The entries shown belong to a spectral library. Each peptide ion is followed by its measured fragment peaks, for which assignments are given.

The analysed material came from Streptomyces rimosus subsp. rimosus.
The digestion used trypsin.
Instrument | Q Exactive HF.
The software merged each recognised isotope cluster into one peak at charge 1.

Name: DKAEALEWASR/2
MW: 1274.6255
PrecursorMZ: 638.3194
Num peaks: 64
101.072 16
102.056 11 imm. E
104.054 6
110.072 15
120.082 7
129.066 4
129.103 92
130.086 4
136.076 4
143.118 4
147.113 8
155.118 6
157.098 6
157.134 8 internal-AL-CO
158.092 5 y1-NH3
159.077 4 internal-AS
159.092 6 imm. W
169.098 6
171.149 5
175.120 27 y1
177.088 7
184.109 6
185.129 6 internal-AL
191.094 5
198.124 6
199.108 4
199.144 4
200.103 4
201.089 6 internal-AE
201.124 4
209.092 16
215.139 4
217.082 6
226.120 35 b2-H2O
227.104 4 b2-NH3
228.135 10
232.141 4
244.130 20 b2
272.125 7 internal-AEA
275.126 5
297.157 18 b3-H2O
298.140 5 b3-NH3
315.166 18 b3
333.189 5 y3
357.177 4
394.668 4
444.210 5 b4
459.270 8
519.270 29 y4
619.308 4
629.315 5 precursor-H2O^2+
634.302 7
648.311 27 y5
727.433 4
761.398 31 y6
831.389 8
832.433 56 y7
899.366 6
943.461 6 b8
961.476 58 y8
973.554 9
1032.514 100 y9
1160.610 10 y10
1232.605 4
P(correct): 99%